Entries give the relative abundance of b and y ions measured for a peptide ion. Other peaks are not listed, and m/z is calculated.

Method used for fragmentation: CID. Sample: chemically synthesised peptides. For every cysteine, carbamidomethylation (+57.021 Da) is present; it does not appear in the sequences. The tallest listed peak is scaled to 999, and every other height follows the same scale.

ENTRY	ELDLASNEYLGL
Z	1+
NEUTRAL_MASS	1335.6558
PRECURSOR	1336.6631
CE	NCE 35
# mass;height;assignment
629.314;20;b6
708.356;50;y6
743.357;10;b7
795.388;90;y7
866.425;50;y8
872.400;150;b8
979.509;30;y9
1035.463;480;b9
1094.536;20;y10
1148.547;999;b10
1205.568;290;b11

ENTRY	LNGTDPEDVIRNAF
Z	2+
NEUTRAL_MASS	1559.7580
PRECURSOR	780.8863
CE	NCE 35
# mass;height;assignment
228.134;20;b2
285.156;10;b3
351.166;40;y3
386.203;20;b4
501.230;270;b5
507.267;400;y4
530.775;70;y9++
588.288;40;y10++
598.283;40;b6
605.807;50;b11++
620.352;260;y5
638.812;20;y11++
662.828;80;b12++
667.323;140;y12++
698.347;719;b13++
719.420;170;y6
724.344;70;y13++
727.326;60;b7
834.447;100;y7
842.353;110;b8
941.421;100;b9
963.489;20;y8
1054.505;160;b10
1060.542;999;y9
1175.569;170;y10
1210.606;90;b11
1276.617;30;y11
1333.638;90;y12

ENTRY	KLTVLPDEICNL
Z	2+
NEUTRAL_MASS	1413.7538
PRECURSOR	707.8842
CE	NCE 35
# mass;height;assignment
242.186;20;b2
246.145;40;y2
343.234;30;b3
406.175;110;y3
442.302;210;b4
505.300;30;b9++
519.260;70;y4
555.386;849;b5
585.315;140;b10++
642.337;549;b11++
648.302;30;y5
652.439;90;b6
763.329;30;y6
767.466;30;b7
860.382;999;y7
896.509;110;b8
973.466;350;y8
1009.593;240;b9
1072.534;40;y9
1169.623;220;b10
1173.582;30;y10
1283.666;10;b11
1286.666;10;y11

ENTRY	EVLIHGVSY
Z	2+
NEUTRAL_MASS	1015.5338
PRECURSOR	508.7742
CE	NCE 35
# mass;height;assignment
182.081;306;y1
229.118;41;b2
269.113;999;y2
342.202;20;b3
394.719;102;y7++
418.237;92;b8++
425.203;20;y4
455.286;10;b4
562.262;112;y5
592.345;10;b5
675.346;82;y6
748.435;316;b7
788.430;153;y7
835.467;184;b8

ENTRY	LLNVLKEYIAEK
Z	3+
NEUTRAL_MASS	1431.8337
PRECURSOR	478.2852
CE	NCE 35
# mass;height;assignment
227.175;70;b2
341.218;30;b3
347.193;40;y3
405.758;10;b7++
440.287;50;b4
460.277;70;y4
497.284;40;y8++
546.819;60;y9++
553.371;20;b5
603.840;999;y10++
623.340;40;y5
660.382;210;y11++
752.383;80;y6
810.508;20;b7

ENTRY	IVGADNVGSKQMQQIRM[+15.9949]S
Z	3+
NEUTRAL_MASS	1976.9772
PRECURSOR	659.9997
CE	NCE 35
# mass;height;assignment
213.160;30;b2
409.186;30;y3
522.270;20;y4
583.294;20;y9++
600.806;10;b12++
650.329;10;y5
704.855;30;y12++
728.864;20;b14++
761.877;60;y13++
778.388;20;y6
785.406;30;b15++
819.390;60;y14++
854.909;40;y15++
863.457;20;b16++
883.420;999;y16++
932.954;100;y17++

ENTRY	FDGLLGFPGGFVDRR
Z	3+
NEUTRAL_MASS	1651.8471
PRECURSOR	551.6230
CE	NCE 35
# mass;height;assignment
175.119;20;y1
263.103;50;b2
320.124;50;b3
331.220;60;y2
403.717;20;y7++
433.208;70;b4
452.243;100;y8++
525.778;90;y9++
545.315;10;y4
603.314;10;b6
610.830;509;y11++
667.372;50;y12++
695.883;999;y13++
739.875;10;b14++
753.397;80;y14++
806.427;20;y7

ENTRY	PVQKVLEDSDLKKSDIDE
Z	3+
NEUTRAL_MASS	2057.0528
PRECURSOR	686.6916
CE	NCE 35
# mass;height;assignment
197.128;19;b2
263.087;96;y2
276.679;38;b5++
325.187;154;b3
376.171;58;y3
397.742;19;b7++
417.714;38;y7++
453.282;115;b4
455.256;77;b8++
474.256;461;y8++
491.198;38;y4
498.772;77;b9++
531.769;77;y9++
552.350;115;b5
556.285;365;b10++
575.285;999;y10++
578.230;77;y5
612.827;673;b11++
632.799;231;y11++
665.434;192;b6
697.320;77;y12++
706.325;231;y6
740.922;38;b13++
753.862;461;y13++
784.438;134;b14++
794.477;327;b7
803.396;845;y14++
834.420;231;y7
841.952;269;b15++
867.444;845;y15++
898.494;692;b16++
909.504;480;b8
931.473;922;y16++
947.504;154;y8
956.007;384;b17++
981.007;154;y17++
996.536;38;b9
1062.531;19;y9
1111.563;288;b10
1149.563;58;y10
1224.647;77;b11
1264.590;38;y11
1393.633;19;y12

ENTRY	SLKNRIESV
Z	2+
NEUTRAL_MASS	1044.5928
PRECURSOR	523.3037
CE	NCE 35
# mass;height;assignment
201.123;70;b2
205.118;90;y2
300.185;20;b5++
329.218;10;b3
334.161;20;y3
356.727;40;b6++
421.248;589;b7++
423.246;999;y7++
443.261;40;b4
447.245;30;y4
464.764;330;b8++
479.788;120;y8++
599.362;80;b5
603.346;90;y5
712.446;170;b6
717.389;549;y6
841.489;200;b7
845.484;310;y7